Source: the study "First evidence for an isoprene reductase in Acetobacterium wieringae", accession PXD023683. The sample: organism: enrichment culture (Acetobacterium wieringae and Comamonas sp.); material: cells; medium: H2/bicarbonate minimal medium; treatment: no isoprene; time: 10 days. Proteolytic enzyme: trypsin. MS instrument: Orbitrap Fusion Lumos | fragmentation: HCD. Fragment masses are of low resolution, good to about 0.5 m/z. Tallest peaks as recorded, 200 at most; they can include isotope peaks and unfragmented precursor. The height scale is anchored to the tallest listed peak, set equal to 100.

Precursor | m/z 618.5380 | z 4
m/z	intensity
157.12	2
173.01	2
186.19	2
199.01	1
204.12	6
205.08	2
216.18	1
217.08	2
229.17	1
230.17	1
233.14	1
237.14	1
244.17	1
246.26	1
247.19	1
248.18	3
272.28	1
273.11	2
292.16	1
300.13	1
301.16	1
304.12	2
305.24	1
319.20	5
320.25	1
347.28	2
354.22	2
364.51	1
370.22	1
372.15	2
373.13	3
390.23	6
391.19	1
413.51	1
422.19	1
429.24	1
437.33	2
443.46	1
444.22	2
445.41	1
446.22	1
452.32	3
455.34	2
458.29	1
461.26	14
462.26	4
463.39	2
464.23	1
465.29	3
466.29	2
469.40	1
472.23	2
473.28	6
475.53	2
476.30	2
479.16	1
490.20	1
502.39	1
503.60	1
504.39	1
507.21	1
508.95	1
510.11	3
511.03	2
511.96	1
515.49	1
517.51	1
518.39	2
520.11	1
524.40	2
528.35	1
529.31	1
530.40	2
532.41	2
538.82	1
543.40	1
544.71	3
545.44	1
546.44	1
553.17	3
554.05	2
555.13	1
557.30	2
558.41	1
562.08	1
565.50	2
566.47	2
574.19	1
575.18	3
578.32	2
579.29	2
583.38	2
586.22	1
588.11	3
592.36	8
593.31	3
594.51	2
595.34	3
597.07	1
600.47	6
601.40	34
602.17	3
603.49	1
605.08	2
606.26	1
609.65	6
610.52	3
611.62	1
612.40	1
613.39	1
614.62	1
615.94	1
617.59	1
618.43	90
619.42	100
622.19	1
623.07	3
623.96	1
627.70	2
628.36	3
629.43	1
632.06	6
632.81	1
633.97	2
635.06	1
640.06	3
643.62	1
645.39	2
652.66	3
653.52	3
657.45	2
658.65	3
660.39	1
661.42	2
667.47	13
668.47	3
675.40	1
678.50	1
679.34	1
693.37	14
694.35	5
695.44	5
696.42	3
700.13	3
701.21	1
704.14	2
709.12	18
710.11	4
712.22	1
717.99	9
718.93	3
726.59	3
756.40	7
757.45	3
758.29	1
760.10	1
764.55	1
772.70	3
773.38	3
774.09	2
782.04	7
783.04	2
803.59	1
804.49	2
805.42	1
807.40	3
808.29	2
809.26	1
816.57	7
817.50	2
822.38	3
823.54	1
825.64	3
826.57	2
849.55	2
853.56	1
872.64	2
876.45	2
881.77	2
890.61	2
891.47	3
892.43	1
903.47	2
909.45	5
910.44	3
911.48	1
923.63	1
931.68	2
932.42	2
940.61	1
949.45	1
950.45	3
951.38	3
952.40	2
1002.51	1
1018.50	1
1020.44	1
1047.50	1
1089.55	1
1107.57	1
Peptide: LDVHYQPGHTNATQSETMAADGK, probability 99%
Formula: C103H159N31O38S
Precursor mass error: +1.9 ppm
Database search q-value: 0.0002
Precursor neutral mass: 2470.123 Da
Residues the ladder does not order: L1-D2, V3-H4, P7-H9, T10-N11, G22-K23
Ions assigned: 204.12 is y2, 229.17 is b2, 319.20 is y3, 390.23 is y4, 391.19 is y4 M+1, 461.26 is y5, 462.26 is y5 M+1, 465.29 is b4, 592.36 is y6, 593.31 is y6 M+1, 623.07 is b11-18^2, 628.36 is b5, 629.43 is b5 M+1, 632.06 is b11^2, 653.52 is y13-18^2, 667.47 is b12^2, 693.37 is y7, 694.35 is y7 M+1, 709.12 is b13-18^2, 717.99 is b13^2, 756.40 is b6, 757.45 is b6 M+1, 782.04 is b14^2, 816.57 is b15-18^2, 822.38 is y8, 823.54 is y8 M+1, 825.64 is b15^2, 909.45 is y9, 1047.50 is b9